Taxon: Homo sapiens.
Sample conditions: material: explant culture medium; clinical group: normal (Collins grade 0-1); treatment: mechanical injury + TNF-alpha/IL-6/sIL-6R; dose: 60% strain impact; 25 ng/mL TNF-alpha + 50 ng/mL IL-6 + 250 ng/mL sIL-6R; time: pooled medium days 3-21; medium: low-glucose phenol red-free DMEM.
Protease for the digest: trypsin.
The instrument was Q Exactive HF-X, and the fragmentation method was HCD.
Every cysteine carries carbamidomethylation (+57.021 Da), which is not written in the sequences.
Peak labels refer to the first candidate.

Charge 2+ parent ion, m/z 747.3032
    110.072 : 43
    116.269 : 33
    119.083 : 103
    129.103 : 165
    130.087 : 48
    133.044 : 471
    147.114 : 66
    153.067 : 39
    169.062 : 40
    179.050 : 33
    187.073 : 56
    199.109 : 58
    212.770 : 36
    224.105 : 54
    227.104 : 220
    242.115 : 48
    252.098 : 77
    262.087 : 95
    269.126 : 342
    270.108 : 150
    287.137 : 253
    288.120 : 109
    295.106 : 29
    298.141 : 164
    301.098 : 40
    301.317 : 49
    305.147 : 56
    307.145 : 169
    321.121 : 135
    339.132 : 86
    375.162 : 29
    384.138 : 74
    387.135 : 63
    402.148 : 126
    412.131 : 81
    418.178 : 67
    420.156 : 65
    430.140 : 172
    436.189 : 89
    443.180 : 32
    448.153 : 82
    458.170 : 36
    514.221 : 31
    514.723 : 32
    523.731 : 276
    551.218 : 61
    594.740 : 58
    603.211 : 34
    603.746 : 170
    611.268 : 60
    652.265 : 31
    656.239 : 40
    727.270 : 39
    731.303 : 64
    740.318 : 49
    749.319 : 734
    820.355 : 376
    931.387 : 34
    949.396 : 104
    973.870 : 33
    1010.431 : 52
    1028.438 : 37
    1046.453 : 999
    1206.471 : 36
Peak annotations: 147.114 [y1 +K]; 307.145 [y2 +C]; 436.189 [y3 +E]; 551.218 [y4 +D]; 652.265 [y5 +T]; 749.319 [y6 +P]; 375.162 [y6^2]; 820.355 [y7 +A]; 949.396 [y8 +E]; 1046.453 [y9 +P]; 523.731 [y9^2]; 603.746 [y10^2 +C]; 187.073 [b2 +EG]; 288.120 [b3 +T]; 448.153 [b4 +C]; 129.103 [y1-H2O]; 130.087 [y1-NH3]; 418.178 [y3-H2O]; 731.303 [y6-H2O]; 931.387 [y8-H2O]; 1028.438 [y9-H2O]; 514.723 [y9-H2O^2]; 594.740 [y10-H2O^2]; 169.062 [b2-H2O]; 270.108 [b3-H2O]; 430.140 [b4-H2O]; 656.239 [b6-H2O]; 727.270 [b7-H2O]; 420.156 [a4]; 199.109 [int. PT]; 227.104 [int. PE]; 262.087 [int. TC]; 298.141 [int. PEA]; 387.135 [int. CPE]; 443.180 [int. PTDE]; 458.170 [int. CPEA]; 603.211 [int. PTDEC]; 611.268 [int. PEAPTD]; 133.044 [immonium C(cam)]
Top hit: EGTCPEAPTDECK [99%]
Molecular formula: C58H92N16O26S2
Calculated mass: 1492.5810 Da
Matched intensity: 74%
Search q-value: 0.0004
Observed mass: 1492.592 Da
Residues whose order the peaks leave open: E1-G2